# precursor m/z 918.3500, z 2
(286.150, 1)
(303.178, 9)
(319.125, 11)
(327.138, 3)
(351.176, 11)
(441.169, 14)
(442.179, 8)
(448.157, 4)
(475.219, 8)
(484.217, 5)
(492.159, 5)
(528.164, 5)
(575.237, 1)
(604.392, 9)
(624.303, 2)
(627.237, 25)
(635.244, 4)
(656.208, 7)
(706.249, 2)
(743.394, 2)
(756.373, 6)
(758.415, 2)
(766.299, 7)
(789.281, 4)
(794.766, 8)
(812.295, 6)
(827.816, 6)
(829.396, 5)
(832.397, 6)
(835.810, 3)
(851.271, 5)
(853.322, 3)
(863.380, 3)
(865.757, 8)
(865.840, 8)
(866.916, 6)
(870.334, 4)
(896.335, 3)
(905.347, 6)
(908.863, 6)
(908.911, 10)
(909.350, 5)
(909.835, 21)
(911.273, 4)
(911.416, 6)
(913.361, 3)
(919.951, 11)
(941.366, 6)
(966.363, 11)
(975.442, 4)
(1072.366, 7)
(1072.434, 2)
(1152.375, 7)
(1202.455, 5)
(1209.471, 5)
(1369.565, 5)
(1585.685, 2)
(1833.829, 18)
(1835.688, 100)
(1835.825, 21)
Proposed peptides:
1. YYNADGGEAEMC[+57.0215]GN[+0.9840]GAR, probability 98%
Modifications: carbamidomethylation on C12 and deamidation on N14; Formula: C73H106N22O30S2; Bond coverage: 9 of 16; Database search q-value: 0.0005; Organism: Akkermansia muciniphila; Measured neutral mass: 1834.685 Da
Fragment matches: 1835.69 -> precursor, 627.24 -> b5, 909.84 -> precursor-NH3++, 441.17 -> b3, 966.36 -> y9, 303.18 -> y3, 475.22 -> y5, 766.30 -> y7, 941.37 -> b9, 827.82 -> y16-H2O++, 492.16 -> internal AEMC[+57.0215], 909.35 -> precursor-H2O++, 1209.47 -> y12, 635.24 -> y6, 870.33 -> b8, 327.14 -> b2, 286.15 -> y3-NH3

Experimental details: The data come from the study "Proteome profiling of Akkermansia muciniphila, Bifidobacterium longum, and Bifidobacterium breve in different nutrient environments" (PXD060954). organism=Akkermansia muciniphila ATCC BAA-835. The sample: strain: ATCC BAA-835; treatment: monoculture; medium: BHI base medium; material: cell pellet; time: 24 h. Proteolysis was carried out with trypsin. The instrument was timsTOF Pro.